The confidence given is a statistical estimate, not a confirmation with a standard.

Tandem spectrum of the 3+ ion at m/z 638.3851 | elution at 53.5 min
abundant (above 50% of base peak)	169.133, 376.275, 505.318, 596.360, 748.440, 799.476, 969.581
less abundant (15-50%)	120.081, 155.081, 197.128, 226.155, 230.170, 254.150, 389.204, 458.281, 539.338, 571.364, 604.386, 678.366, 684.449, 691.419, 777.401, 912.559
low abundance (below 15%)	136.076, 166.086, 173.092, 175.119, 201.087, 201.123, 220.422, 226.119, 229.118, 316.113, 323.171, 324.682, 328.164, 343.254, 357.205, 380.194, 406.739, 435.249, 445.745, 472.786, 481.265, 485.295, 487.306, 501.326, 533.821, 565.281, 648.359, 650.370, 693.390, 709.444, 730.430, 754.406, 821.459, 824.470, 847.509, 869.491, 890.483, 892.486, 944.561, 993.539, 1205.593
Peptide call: (tmt)-IDIIDIGPVGSVEK(tmt) (0.99)
Elemental formula: C81[13C]8H151N17[15N]2O26 | Calculated mass: 1912.1287 Da | Precursor error: +2.5 ppm | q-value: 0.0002 | Protein match: Tetratricopeptide repeat-containing protein (E8L03_10695, A0ABX6NFJ6) | Species: Oceanidesulfovibrio marinus | Order taken from the database: none
Fragment assignments: 376.275 -> y1; 505.318 -> y2; 799.476 -> b5; 748.440 -> y5; 969.581 -> b7; 169.133 -> internal-PV-CO; 230.170 -> whole tag; 691.419 -> y4; 912.559 -> b6; 604.386 -> y3; 155.081 -> internal-GP; 571.364 -> b3; 458.281 -> b2; 254.150 -> internal-GPV; 197.128 -> internal-PV; 684.449 -> b4; 472.786 -> y7^2+; 229.118 -> internal-DI; 201.123 -> internal-DI-CO; 847.509 -> y6; 944.561 -> y7; 730.430 -> y5-H2O; 487.306 -> y2-H2O; 343.254 -> b1
Likely interfering peptide: (tmt)-ASLM(ox)ELAEDLGYK(tmt), charge 3, m/z 638.68; its peaks: 501.326 -> b3; 539.338 -> y2; 596.360 -> y3; 648.359 -> b4; 709.444 -> y4; 777.401 -> b5; 824.470 -> y5; 890.483 -> b6; 1205.593 -> b9

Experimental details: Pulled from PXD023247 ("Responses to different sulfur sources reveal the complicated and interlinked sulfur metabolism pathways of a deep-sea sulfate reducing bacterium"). Material from Oceanidesulfovibrio marinus was analysed. Sample details: run type: fraction series; strain: CS1; material: cells. Digested with trypsin. MS instrument: Q Exactive Plus | fragmentation: HCD.